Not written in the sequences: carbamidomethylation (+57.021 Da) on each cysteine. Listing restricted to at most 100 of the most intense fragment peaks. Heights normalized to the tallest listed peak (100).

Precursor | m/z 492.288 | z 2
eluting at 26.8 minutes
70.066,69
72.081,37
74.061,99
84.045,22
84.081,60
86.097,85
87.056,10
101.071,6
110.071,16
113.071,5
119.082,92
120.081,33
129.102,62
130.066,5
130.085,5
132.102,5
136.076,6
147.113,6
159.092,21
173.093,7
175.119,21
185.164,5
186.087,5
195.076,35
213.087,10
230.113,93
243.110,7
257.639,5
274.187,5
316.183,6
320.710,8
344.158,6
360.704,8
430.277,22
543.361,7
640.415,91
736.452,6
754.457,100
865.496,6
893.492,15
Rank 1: TQNPLGVVR (almost certain)
Molecular formula: C42H74N14O13
Calculated monoisotopic mass: 982.5560 Da
Intensity explained: 63%
Cleavages seen: 6 of 8
Protein: 2,5-dioxovalerate dehydrogenase (CCNA_02881, A0A0H3CBS0)
Position in protein: 511-519
Neutral mass: 982.561 Da
Ions assigned: 754.457 is y7; 74.061 is a1; 230.113 is b2; 640.415 is y6; 86.097 is immonium L/I; 70.066 is immonium P; 72.081 is immonium V; 430.277 is y4; 84.045 is immonium Q-NH3; 175.119 is y1; 213.087 is b2-NH3; 87.056 is immonium N; 320.710 is y6²⁺; 543.361 is y5; 243.110 is internal-QN; 344.158 is b3; 101.071 is immonium Q; 865.496 is y8-NH3; 274.187 is y2

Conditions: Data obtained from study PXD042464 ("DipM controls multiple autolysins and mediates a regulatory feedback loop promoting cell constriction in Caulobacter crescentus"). The sample is from Caulobacter vibrioides. Formaldehyde-crosslinked cells grown in M2G with xylose were lysed (French press, Triton X-100), anti-FLAG magnetic bead pull-down, on-bead trypsin digestion, C18 cleanup, LC-MS/MS on Q Exactive Plus. Sample details: strain: NA1000 derivative; material: cells; extract: anti-FLAG co-immunoprecipitation after formaldehyde crosslinking. Proteolysis was carried out with trypsin. These are HCD spectra acquired on Q Exactive Plus.